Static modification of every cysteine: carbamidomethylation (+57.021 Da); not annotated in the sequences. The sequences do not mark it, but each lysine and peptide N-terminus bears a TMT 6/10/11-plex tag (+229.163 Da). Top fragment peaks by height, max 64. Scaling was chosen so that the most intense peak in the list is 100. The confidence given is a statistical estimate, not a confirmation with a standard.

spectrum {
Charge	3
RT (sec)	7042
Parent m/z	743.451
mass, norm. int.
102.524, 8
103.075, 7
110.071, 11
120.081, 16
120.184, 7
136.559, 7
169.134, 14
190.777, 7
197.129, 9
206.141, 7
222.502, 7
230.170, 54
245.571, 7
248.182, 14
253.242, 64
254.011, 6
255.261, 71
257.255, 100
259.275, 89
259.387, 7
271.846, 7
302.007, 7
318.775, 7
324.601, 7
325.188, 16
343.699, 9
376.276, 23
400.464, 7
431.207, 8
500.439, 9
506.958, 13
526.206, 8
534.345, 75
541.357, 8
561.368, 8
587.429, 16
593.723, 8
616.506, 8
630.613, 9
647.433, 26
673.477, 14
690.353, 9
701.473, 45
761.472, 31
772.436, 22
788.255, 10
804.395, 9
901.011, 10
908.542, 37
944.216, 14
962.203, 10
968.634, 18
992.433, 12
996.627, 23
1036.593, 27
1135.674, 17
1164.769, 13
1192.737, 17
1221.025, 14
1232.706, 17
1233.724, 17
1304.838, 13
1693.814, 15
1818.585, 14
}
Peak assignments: y1 (376.276), y3 (534.345), y4 (647.433), y5 (761.472), y6 (908.542), y7 (1036.593), y8 (1135.674), b1 (587.429), b2 (701.473), b5 (996.627), b7 (1192.737), a2 (673.477), a5 (968.634), int PVQ (325.188), imm. F (120.081), intact tag (230.170)
First choice: KNPPTPVQFNLGTK
Probability: 99%
Modifications: only the fixed ones
Chemical formula: C94[13C]12H173N22[15N]3O26
Calculated mass: 2227.3297 Da
Share of listed intensity explained: 37%
Backbone bonds with an ion: 10 of 13
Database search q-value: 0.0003
Precursor neutral mass: 2227.331 Da
Order not shown by the fragments: P3-T5, G12-T13

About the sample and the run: organism=Mytilus galloprovincialis. The sample: run type: fraction series; material: gills; mixed conditions: control, solvent control (acetone) and TDCPP 10 µg/L at 7 and 28 days; extract: high pH reversed-phase peptide fraction; fraction: fraction 8. For digestion, trypsin was used. The instrument was LTQ Orbitrap Elite.